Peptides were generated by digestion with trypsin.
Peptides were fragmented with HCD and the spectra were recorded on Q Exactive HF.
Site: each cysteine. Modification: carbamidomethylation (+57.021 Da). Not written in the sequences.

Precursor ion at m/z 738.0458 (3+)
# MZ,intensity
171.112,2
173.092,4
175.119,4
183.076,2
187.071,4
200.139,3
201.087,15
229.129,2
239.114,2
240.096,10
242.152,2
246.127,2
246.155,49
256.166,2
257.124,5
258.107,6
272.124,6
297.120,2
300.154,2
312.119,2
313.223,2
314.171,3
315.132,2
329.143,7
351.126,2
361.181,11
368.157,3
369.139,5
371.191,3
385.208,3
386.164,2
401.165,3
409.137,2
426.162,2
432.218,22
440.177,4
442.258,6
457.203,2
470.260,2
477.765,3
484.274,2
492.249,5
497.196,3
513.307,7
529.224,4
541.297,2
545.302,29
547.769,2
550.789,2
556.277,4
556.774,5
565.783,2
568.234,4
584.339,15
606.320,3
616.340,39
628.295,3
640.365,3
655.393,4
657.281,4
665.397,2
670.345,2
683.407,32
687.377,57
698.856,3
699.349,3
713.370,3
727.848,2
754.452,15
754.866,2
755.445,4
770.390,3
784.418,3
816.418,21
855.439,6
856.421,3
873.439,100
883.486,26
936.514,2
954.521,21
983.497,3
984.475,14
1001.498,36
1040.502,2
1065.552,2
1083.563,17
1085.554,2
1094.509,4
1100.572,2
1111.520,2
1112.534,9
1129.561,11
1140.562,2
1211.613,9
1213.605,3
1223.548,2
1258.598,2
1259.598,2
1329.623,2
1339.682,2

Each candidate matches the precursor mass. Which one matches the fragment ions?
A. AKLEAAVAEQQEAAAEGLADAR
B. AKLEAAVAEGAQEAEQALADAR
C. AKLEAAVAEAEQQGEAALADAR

C
Matching b and y ions: 17 for A, 18 for B and 26 for C.

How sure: confident
Ions assigned: 175.119 is y1 +R, 246.155 is y2 +A, 361.181 is y3 +D, 432.218 is y4 +A, 545.302 is y5 +L, 616.340 is y6 +A, 687.377 is y7 +A, 816.418 is y8 +E, 873.439 is y9 +G, 1001.498 is y10 +Q, 1129.561 is y11 +Q, 1258.598 is y12 +E, 200.139 is b2 +AK, 313.223 is b3 +L, 513.307 is b5 +EA, 584.339 is b6 +A, 683.407 is b7 +V, 883.486 is b9 +AE, 954.521 is b10 +A, 477.765 is b10^2, 1083.563 is b11 +E, 1211.613 is b12 +Q, 606.320 is b12^2, 1339.682 is b13 +Q, 670.345 is b13^2, 698.856 is b14^2 +G, 229.129 is y2-NH3, 856.421 is y9-NH3, 983.497 is y10-H2O, 984.475 is y10-NH3, 492.249 is y10-H2O^2, 1112.534 is y11-NH3, 556.277 is y11-H2O^2, 556.774 is y11-NH3^2, 665.397 is b7-H2O, 936.514 is b10-H2O, 1065.552 is b11-H2O, 754.866 is b15-NH3^2, 171.112 is AV internal, 173.092 is EA-CO internal, 183.076 is EA-H2O internal, 187.071 is GE internal, 201.087 is EA internal, 240.096 is EQ-H2O internal, 242.152 is AAV internal, 256.166 is AAL internal, 257.124 is QQ internal, 258.107 is EQ internal, 272.124 is EAA internal, 300.154 is VAE internal, 314.171 is LEA internal, 329.143 is AEQ internal, 368.157 is EQQ-H2O internal, 371.191 is EAAV internal, 385.208 is LEAA internal, 386.164 is EQQ internal, 401.165 is AEAE internal, 457.203 is AEQQ internal, 1259.598 is y12 13C